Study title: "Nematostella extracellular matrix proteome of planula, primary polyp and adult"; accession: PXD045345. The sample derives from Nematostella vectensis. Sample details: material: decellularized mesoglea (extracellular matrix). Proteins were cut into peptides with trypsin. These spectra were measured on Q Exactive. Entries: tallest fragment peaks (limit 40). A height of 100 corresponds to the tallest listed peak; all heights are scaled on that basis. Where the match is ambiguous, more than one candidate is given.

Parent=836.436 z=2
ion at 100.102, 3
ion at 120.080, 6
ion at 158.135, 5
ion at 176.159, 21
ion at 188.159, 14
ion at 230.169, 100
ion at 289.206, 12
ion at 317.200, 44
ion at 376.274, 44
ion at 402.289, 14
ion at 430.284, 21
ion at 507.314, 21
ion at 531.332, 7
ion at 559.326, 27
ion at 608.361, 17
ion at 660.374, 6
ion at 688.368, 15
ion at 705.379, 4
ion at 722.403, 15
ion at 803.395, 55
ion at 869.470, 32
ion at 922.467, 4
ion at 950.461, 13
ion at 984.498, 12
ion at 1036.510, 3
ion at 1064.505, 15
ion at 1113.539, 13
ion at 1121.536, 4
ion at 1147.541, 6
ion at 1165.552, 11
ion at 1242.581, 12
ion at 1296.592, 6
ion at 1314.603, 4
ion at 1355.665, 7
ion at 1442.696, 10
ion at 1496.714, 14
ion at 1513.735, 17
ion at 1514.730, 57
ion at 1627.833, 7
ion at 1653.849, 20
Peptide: [TMT6plex]-SIEEDFNTMK[TMT6plex], 0.99
PTMs: a TMT 6/10/11-plex tag on the N-terminus and a TMT 6/10/11-plex tag on K10 | Theoretical neutral mass: 1670.8591 Da | Explained intensity: 76% | Bond coverage: 9 of 9 | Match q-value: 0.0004 | Neutral mass: 1670.857 Da
Fragment matches: 120.080 is immonium F, 230.169 is tag ion, 289.206 is a1, 317.200 is b1, 376.274 is y1, 402.289 is a2, 430.284 is b2, 507.314 is y2, 531.332 is a3, 559.326 is b3, 608.361 is y3, 660.374 is a4, 688.368 is b4, 705.379 is y4-NH3, 722.403 is y4, 803.395 is b5, 869.470 is y5, 922.467 is a6, 950.461 is b6, 984.498 is y6, 1036.510 is a7, 1064.505 is b7, 1113.539 is y7, 1147.541 is b8-H2O, 1165.552 is b8, 1242.581 is y8, 1296.592 is b9, 1355.665 is y9